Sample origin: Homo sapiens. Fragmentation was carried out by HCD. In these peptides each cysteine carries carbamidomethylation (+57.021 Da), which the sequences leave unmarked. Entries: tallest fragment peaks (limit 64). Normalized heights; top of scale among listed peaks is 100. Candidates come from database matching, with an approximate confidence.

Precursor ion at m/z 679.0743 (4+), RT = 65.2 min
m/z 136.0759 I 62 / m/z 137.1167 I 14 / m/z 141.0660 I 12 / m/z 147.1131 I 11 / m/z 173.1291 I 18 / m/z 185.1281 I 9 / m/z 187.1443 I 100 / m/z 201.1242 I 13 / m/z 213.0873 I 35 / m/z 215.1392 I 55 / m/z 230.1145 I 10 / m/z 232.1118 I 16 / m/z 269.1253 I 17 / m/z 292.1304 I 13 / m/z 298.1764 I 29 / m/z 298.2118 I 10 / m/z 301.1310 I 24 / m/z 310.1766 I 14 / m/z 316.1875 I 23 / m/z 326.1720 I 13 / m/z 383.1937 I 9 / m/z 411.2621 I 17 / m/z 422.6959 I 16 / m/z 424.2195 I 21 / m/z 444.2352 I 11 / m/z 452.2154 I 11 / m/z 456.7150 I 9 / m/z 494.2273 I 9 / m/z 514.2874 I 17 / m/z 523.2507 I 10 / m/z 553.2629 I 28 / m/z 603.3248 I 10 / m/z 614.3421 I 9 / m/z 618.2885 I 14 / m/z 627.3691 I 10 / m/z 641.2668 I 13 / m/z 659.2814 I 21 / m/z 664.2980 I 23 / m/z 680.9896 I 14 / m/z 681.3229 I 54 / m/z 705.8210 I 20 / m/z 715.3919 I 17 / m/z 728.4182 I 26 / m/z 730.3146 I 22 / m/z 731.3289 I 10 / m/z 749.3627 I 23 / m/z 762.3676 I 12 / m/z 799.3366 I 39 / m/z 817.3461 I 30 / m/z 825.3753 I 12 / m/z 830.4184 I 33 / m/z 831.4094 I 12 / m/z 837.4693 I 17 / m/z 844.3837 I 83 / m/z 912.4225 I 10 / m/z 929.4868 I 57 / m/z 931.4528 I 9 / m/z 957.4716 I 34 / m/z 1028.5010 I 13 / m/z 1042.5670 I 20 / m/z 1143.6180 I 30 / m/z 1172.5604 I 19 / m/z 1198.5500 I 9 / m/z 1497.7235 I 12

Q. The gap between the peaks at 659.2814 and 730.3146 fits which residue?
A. Between the peaks lies a gap of 71.0332, matching alanine (A), for which the residue mass is 71.0371.

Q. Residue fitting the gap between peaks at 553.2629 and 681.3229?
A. The separation is 128.0600, consistent with glutamine (Q) at residue mass 128.0586.

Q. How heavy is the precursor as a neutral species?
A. Using (m/z − 1.00728) × 4, the mass is 2712.268 Da.

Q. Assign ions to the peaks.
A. 136.08 = immonium Y | 147.11 = y1 | 173.13 = internal SL-CO | 185.13 = internal AL | 201.12 = internal SL | 213.09 = internal PD | 230.11 = internal TQ | 292.13 = internal YQ | 301.13 = b2 | 310.18 = y2 | 326.17 = internal PDL | 383.19 = internal PDLG | 422.70 = y6++ | 424.22 = y3 | 456.72 = b9-H2O++ | 494.23 = b10++ | 553.26 = y4 | 641.27 = b6-H2O | 659.28 = b6 | 664.30 = y5-NH3 | 681.32 = y5 | 705.82 = b14-H2O++ | 730.31 = b7 | 749.36 = y13++ | 762.37 = b15-H2O++ | 799.34 = b8-H2O | 817.35 = b8 | 844.38 = y6 | 912.42 = b9-H2O | 957.47 = y7 | 1028.50 = y8 | 1172.56 = y10 | 1198.55 = b12-H2O | 1497.72 = y13

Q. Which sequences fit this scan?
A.
1. YHGDSVASLGTQPDLGSALYQENYK (99%)

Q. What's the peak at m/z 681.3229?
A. That's y5 at m/z 681.3229, in other words the last 5 residues (QENYK), charge 1+.

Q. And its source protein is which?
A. Methylcrotonoyl-CoA carboxylase beta chain, mitochondrial (MCCC2, Q9HCC0), residues 23 to 47.

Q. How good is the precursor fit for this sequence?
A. The theoretical m/z is 679.0740, which gives an error of +0.5 ppm.